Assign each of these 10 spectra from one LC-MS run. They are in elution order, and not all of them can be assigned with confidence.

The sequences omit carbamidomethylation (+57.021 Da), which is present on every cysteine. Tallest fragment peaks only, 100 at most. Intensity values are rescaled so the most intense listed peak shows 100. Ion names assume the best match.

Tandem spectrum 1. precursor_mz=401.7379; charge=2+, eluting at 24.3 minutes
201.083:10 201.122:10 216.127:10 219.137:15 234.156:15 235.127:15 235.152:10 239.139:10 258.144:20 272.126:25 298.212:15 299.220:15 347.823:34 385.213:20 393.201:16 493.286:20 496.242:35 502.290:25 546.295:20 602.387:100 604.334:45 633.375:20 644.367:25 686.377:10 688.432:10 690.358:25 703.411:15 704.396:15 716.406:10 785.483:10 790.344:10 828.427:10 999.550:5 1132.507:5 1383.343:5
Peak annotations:
y6: 602.387
b2 +AE: 201.083
b3 +A: 272.126
b4 +L: 385.213
y4-NH3^2: 201.122
int ALI: 298.212
Best candidate: AEALIASK
Confidence: more likely than not
Precursor neutral mass: 801.461 Da

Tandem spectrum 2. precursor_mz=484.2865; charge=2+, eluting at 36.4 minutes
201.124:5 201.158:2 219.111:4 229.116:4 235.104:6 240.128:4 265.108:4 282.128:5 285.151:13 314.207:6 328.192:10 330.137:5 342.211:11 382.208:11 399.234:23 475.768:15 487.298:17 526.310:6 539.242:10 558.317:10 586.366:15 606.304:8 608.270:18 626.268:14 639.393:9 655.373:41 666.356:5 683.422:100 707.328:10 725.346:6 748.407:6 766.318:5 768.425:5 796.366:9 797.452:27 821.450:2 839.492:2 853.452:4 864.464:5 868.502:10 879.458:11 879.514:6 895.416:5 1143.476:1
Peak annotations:
y4: 487.298
y5 +V: 586.366
y6 +P: 683.422
y6^2: 342.211
y7 +N: 797.452
y7^2: 399.234
y8 +A: 868.502
b3 +VAN: 285.151
b4 +P: 382.208
precursor-NH3^2: 475.768
Best candidate: VANPVQLAR
Confidence: almost certain
Modified residues: none
Elemental formula: C42H74N14O12
Calculated monoisotopic mass: 966.5611 Da
Precursor neutral mass: 966.558 Da

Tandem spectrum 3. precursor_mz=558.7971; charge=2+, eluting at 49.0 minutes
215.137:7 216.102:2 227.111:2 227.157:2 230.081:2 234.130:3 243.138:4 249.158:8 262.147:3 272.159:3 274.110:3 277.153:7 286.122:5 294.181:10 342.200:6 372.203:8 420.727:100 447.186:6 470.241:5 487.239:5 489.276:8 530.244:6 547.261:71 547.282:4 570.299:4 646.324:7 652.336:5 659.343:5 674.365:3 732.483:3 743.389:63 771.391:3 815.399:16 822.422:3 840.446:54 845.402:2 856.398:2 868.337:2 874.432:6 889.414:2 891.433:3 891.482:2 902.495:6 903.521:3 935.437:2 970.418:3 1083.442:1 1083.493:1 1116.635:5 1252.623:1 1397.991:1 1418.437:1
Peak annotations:
y2 +SR: 262.147
y5 +PGM: 547.261
y6 +V: 646.324
y7 +P: 743.389
y7^2: 372.203
y8 +P: 840.446
y8^2: 420.727
b2 +LY: 277.153
y5-NH3: 530.244
y8-H2O: 822.422
a2: 249.158
int PGM: 286.122
int PPV: 294.181
Best candidate: LYPPVPGMSR
Confidence: almost certain
Modified residues: none
Elemental formula: C51H81N13O13S
Calculated monoisotopic mass: 1115.5798 Da
Precursor neutral mass: 1115.580 Da

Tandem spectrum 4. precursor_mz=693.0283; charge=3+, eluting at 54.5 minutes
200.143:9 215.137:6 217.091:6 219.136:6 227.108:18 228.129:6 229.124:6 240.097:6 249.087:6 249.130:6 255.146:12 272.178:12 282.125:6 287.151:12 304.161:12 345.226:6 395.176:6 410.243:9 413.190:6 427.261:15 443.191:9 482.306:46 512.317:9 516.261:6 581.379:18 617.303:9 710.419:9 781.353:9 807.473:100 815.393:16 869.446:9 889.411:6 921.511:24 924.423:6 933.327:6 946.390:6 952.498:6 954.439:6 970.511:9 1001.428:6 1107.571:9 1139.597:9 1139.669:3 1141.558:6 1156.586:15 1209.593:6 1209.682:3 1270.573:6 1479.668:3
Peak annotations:
y4: 482.306
y5 +V: 581.379
y6 +E: 710.419
y7 +P: 807.473
y8 +N: 921.511
y10 +GE: 1107.571
b2 +KA: 200.143
b4 +NI: 427.261
b8: 869.446
b9 +T: 970.511
b11 +GE: 1156.586
y2-NH3: 255.146
b4-NH3: 410.243
b9-H2O: 952.498
b14-NH3: 1479.668
Best candidate: KANIPMVDTGENPEVPLPR
Confidence: almost certain
Modified residues: none
Elemental formula: C90H149N25O29S
Calculated monoisotopic mass: 2076.0674 Da
Precursor neutral mass: 2076.063 Da

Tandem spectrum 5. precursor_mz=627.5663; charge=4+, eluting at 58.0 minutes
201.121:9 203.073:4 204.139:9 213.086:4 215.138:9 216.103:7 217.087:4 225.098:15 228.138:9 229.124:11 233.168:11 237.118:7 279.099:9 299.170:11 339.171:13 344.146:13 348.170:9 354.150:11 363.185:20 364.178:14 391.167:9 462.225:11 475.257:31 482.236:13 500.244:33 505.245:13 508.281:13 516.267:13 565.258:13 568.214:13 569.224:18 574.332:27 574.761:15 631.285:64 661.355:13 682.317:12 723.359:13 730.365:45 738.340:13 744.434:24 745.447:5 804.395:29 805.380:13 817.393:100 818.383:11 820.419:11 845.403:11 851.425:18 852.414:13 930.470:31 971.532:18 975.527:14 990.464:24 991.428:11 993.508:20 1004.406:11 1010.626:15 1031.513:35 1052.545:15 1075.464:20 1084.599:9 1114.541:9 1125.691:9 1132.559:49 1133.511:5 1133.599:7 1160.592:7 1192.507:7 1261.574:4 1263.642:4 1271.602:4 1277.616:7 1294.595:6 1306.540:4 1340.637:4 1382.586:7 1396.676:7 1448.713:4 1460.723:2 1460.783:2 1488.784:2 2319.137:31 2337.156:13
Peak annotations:
y3 +SEK: 363.185
y4 +H: 500.244
y5 +M: 631.285
y6 +V: 730.365
y7 +S: 817.393
y8 +L: 930.470
y9 +T: 1031.513
y9^2: 516.267
y10 +T: 1132.559
y12 +TY: 1396.676
y20: 2337.156
b3 +AVQ: 299.170
y4-H2O: 482.236
y10-H2O: 1114.541
y11-H2O: 1277.616
y20-H2O: 2319.137
b5-H2O: 508.281
b7-H2O: 738.340
b8-H2O: 851.425
b8-NH3: 852.414
int TL: 215.138
int HS: 225.098
int LDD: 344.146
Best candidate: AVQNLDDIKNTYTTLSVMHSEK
Confidence: almost certain
Modified residues: none
Elemental formula: C107H175N29O38S
Calculated monoisotopic mass: 2506.2374 Da
Precursor neutral mass: 2506.236 Da

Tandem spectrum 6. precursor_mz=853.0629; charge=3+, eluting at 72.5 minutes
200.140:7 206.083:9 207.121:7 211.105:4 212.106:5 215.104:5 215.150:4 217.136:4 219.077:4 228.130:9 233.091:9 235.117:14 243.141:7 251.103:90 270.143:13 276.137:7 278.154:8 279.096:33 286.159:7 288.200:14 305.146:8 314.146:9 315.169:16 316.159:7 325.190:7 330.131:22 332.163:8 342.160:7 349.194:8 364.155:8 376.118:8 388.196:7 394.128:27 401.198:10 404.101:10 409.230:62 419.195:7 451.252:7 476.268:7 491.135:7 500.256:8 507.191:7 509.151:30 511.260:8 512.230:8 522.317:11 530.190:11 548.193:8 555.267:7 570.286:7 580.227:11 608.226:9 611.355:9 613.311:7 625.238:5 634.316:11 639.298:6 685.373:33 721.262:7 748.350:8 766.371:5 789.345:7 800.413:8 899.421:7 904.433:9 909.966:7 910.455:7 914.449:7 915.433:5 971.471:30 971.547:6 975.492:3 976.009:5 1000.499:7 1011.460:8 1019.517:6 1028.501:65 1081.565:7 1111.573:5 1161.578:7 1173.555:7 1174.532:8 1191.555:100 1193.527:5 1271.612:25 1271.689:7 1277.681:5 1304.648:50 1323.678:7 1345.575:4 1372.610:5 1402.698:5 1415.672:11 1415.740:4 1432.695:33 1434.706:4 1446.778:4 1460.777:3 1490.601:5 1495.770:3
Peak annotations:
y3 +PHR: 409.230
y4 +L: 522.317
y5 +Y: 685.373
y6 +D: 800.413
y7 +N: 914.449
y8 +G: 971.471
y9 +G: 1028.501
y10 +Y: 1191.555
y11 +I: 1304.648
y12 +Q: 1432.695
y13^2 +V: 766.371
y16^2 +SIS: 909.966
y17^2 +M: 975.492
b2 +DY: 279.096
b3 +D: 394.128
b4 +D: 509.151
b5 +V: 608.226
y9-NH3: 1011.460
y10-H2O: 1173.555
y10-NH3: 1174.532
y12-NH3: 1415.672
b3-H2O: 376.118
b4-H2O: 491.135
b6-H2O: 721.262
a2: 251.103
a5: 580.227
int DV: 215.104
int PH: 235.117
int SVQ: 315.169
int DDV: 330.131
int MSI: 332.163
int MSIS: 419.195
Best candidate: DYDDVMSISVQIYGGNDYLPHR
Confidence: almost certain
Modified residues: none
Elemental formula: C112H165N29O38S
Calculated monoisotopic mass: 2556.1591 Da
Precursor neutral mass: 2556.167 Da

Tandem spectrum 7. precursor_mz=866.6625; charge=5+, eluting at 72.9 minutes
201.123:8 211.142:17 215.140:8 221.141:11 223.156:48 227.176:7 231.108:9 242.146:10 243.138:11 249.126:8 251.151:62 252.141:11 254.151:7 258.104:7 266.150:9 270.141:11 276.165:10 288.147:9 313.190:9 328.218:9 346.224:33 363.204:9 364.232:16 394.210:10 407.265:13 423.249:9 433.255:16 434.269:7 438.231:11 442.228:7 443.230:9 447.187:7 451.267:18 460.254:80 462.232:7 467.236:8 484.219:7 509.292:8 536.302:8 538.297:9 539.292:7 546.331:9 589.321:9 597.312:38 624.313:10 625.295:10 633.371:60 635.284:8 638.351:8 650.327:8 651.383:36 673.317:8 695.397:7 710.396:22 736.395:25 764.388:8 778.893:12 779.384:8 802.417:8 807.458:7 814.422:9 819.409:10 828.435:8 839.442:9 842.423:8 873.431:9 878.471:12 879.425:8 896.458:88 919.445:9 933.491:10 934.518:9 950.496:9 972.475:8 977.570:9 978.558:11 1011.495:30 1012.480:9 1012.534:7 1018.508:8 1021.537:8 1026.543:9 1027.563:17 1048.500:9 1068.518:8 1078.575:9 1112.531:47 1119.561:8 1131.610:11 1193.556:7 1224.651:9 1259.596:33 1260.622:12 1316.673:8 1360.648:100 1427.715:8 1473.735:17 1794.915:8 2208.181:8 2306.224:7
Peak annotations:
y2 +TR: 276.165
y3 +S: 363.204
y4 +P: 460.254
y5 +H: 597.312
y6 +L: 710.396
y7 +E: 839.442
y8 +G: 896.458
y9 +D: 1011.495
y10 +T: 1112.531
y11 +F: 1259.596
y12 +T: 1360.648
y13 +I: 1473.735
y15^2 +PL: 842.423
y18^2 +VLQ: 1012.534
b2 +HL: 251.151
b3 +L: 364.232
b4 +S: 451.267
b6 +LS: 651.383
b8^2 +PP: 423.249
b10^2 +AT: 509.292
b17^3: 589.321
b21^3: 736.395
b22 +V: 2306.224
y4-NH3: 443.230
y8-NH3: 879.425
y16-NH3: 1794.915
b3-H2O: 346.224
b4-H2O: 433.255
b5-H2O: 546.331
b6-H2O: 633.371
a2: 223.156
int LS: 201.123
int PL: 211.142
int IT: 215.140
int LL: 227.176
int TF: 249.126
int PPA: 266.150
int LAQ: 313.190
int LAQE: 442.228
int PLAQEV: 638.351
Best candidate: HLLSLSPPATAADTHRPLAQEVVLQPLITFTDGELHPSTR
Confidence: about even
Not ruled out: HLISLSPPATAADTHRPLAQEVVLQPLITFTDGELHPSTR - about even
Mass alone cannot separate the I and L versions.
Precursor neutral mass: 4328.276 Da

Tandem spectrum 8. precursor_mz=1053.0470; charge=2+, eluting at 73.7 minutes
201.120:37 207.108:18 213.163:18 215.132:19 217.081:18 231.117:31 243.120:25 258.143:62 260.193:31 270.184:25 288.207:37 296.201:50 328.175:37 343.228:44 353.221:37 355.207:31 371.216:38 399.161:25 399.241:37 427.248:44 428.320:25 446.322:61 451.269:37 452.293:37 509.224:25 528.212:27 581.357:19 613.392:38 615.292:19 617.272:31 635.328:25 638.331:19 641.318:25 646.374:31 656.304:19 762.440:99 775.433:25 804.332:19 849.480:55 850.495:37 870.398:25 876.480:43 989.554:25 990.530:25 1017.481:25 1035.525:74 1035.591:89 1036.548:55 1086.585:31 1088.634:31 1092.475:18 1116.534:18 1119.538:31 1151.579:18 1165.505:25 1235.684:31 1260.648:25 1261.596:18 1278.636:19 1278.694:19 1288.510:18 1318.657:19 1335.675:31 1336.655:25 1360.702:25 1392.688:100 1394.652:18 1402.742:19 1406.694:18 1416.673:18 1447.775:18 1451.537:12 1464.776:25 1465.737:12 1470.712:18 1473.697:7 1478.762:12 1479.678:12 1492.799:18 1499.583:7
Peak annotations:
y2 +LK: 260.193
y6: 646.374
y7 +E: 775.433
y8 +T: 876.480
y9 +L: 989.554
y10 +V: 1088.634
y11 +F: 1235.684
y13 +ND: 1464.776
b3 +VPV: 296.201
b4 +M: 427.248
b8: 870.398
b9 +F: 1017.481
b10 +V: 1116.534
Best candidate: VPVMVDNDFVLTESDAILK
Confidence: highly likely
Modified residues: none
Elemental formula: C94H153N21O31S
Calculated monoisotopic mass: 2104.0762 Da
Precursor neutral mass: 2104.079 Da

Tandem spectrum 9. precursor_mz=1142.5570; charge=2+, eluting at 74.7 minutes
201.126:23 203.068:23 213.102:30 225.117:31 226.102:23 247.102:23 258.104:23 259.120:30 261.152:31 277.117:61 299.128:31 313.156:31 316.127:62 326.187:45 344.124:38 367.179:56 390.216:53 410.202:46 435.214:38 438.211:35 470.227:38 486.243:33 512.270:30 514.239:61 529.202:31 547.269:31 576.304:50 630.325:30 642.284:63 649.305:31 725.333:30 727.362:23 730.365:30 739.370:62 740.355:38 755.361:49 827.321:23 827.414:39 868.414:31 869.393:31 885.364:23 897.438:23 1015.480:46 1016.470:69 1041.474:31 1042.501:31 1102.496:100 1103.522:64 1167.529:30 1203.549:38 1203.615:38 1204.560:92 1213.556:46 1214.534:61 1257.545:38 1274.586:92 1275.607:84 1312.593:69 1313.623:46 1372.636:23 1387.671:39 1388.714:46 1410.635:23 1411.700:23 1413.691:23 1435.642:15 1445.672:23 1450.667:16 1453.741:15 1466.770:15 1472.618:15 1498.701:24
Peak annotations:
y5: 576.304
y6 +Y: 739.370
y7 +E: 868.414
y8 +F: 1015.480
y9 +S: 1102.496
y10 +T: 1203.549
y11 +A: 1274.586
y12 +L: 1387.671
b8: 897.438
y11-NH3: 1257.545
y13-NH3: 1498.701
y18-H2O^2: 1041.474
int PTWEQ: 642.284
Best candidate: ALAPTWEQLATSFEYSDNIK
Confidence: highly likely
Modified residues: none
Elemental formula: C104H154N24O34
Calculated monoisotopic mass: 2283.1059 Da
Precursor neutral mass: 2283.099 Da

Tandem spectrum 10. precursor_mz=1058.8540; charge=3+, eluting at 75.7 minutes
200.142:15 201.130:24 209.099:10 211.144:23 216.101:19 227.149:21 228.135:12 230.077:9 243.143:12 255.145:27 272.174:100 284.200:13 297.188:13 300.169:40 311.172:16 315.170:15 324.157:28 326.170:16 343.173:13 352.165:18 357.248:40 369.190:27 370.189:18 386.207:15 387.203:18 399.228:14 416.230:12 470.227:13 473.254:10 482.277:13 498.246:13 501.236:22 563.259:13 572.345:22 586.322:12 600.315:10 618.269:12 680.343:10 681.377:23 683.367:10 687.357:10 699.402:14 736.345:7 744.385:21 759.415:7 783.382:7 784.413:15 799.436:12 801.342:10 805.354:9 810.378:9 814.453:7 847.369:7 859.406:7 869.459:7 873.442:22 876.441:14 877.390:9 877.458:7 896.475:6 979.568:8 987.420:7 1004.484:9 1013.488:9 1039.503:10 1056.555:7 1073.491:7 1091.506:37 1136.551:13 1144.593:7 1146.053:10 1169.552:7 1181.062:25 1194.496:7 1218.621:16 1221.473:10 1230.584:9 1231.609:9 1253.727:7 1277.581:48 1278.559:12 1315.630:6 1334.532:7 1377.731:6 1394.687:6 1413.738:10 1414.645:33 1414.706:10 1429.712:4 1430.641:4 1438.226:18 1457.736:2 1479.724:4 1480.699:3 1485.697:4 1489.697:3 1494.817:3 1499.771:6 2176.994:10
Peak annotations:
y3 +PIK: 357.248
y5 +SQ: 572.345
y6 +D: 687.357
y7 +G: 744.385
y8 +E: 873.442
y9 +M: 1004.484
y10 +S: 1091.506
y11 +W: 1277.581
y12 +H: 1414.645
y19: 2176.994
y21^2 +AL: 1181.062
y22^2 +V: 1230.584
y25^2 +LNT: 1394.687
y26^2 +S: 1438.226
b2 +WI: 300.169
b3 +S: 387.203
b7: 814.453
y10-H2O: 1073.491
y20-H2O^2: 1136.551
y26-NH3^2: 1429.712
b3-H2O: 369.190
b4-H2O: 482.277
a2: 272.174
Best candidate: WISLNTVALVTDNAVYHWSMEGDSQPIK
Confidence: almost certain
Modified residues: none
Elemental formula: C143H216N36O44S
Calculated monoisotopic mass: 3173.5492 Da
Precursor neutral mass: 3173.540 Da

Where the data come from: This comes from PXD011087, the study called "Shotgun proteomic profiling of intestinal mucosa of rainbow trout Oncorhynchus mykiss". Species sampled: Oncorhynchus mykiss. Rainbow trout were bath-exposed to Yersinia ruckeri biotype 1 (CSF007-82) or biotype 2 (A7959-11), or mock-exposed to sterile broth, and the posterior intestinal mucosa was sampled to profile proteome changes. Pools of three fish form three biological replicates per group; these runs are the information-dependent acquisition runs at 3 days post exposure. The sample: material: posterior intestinal mucosa; treatment: Yersinia ruckeri biotype 2 (A7959-11) bath exposure; time: 3 days post exposure; extract: FASP tryptic digest. The peptides result from digestion with trypsin. Spectrometer: TripleTOF 5600.